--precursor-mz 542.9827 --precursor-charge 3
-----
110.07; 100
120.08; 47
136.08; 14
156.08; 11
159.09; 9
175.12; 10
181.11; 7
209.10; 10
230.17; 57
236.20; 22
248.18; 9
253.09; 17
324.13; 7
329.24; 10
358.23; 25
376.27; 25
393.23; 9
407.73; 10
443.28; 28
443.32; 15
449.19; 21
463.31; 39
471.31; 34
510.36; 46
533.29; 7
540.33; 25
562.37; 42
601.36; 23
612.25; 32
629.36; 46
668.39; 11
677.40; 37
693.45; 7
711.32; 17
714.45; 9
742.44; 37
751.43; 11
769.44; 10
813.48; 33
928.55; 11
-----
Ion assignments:
ion	m/z
imm. H	110.07
cleaved tag	230.17
b3	629.36
y3	562.37
y2	463.31
b4	742.44
y4	677.40
b5	813.48
b2	443.28
y1	376.27
a3	601.36
internal HN(+0.98)	253.09
b1	329.24
y5(2+)	407.73
internal AH	209.10
a4	714.45
imm. W	159.09
internal AH-28	181.11
b7(2+)	533.29
internal AHN(+0.98)	324.13
Putative IDs:
1) (+229.16)-VNWLAHN(+0.98)VSK(+229.16) (99%)
Modifications: a TMT 6/10/11-plex tag on the N-terminus, deamidation on N7 and a TMT 6/10/11-plex tag on K10 | Calculated monoisotopic mass: 1625.9295 Da | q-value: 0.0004 | Measured neutral mass: 1625.926 Da | Order not fixed by the main ion series: none

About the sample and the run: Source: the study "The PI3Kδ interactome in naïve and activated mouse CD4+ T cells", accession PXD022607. Species: Mus musculus. The peptides result from digestion with trypsin. MS/MS on Q Exactive Plus, fragmentation by HCD.